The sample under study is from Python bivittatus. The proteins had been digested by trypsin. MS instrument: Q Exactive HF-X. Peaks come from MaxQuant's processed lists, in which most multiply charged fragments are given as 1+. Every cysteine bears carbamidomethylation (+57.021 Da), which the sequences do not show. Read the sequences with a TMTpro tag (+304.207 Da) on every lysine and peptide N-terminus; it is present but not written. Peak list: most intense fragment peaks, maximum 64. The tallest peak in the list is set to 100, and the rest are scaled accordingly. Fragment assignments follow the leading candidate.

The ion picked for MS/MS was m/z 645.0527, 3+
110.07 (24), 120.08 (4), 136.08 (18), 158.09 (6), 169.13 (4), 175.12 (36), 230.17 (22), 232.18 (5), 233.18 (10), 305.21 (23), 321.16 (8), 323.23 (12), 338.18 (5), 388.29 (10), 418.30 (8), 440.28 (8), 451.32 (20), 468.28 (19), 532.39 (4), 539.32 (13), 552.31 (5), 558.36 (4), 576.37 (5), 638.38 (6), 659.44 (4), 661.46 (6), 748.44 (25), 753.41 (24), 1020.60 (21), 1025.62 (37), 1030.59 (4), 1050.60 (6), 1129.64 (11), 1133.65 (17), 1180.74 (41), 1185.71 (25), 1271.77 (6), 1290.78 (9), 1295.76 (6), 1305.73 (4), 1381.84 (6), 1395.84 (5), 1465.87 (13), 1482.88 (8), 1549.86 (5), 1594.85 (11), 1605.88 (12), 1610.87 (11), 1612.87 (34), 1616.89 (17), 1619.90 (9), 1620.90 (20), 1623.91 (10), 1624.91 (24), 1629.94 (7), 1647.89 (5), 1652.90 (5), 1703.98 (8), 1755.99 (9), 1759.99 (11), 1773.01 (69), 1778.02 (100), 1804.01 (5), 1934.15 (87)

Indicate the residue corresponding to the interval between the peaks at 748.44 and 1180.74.
gap=432.30; residue=lysine (K) with a TMTpro tag; residue mass=432.30

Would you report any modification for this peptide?
No, nothing to report.

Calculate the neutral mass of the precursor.
1932.136 Da, from (m/z − 1.00728) × 3.

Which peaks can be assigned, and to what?
  175.12 y1 +R
  338.18 y2 +Y
  552.31 y4 +TL
  748.44 y6 +PV
  1180.74 y7 +K
  1295.76 y8 +D
  1465.87 y10 +AV
  468.28 b1 +Y
  539.32 b2 +A
  638.38 b3 +V
  753.41 b4 +D
  1185.71 b5 +K
  1381.84 b7 +PV
  1482.88 b8 +T
  158.09 y1-NH3
  321.16 y2-NH3
  440.28 a1
  136.08 Imm-Y
  305.21 intact tag

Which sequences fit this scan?
YAVDKPVTLYR, 0.99

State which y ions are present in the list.
y1, y2, y4, y6, y7, y8 and y10.

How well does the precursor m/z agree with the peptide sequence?
m/z calculated: 645.0516. Resulting error: +1.7 ppm.

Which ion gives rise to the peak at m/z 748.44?
m/z 748.44 is y6: the last 6 residues (PVTLYR), charge 1+.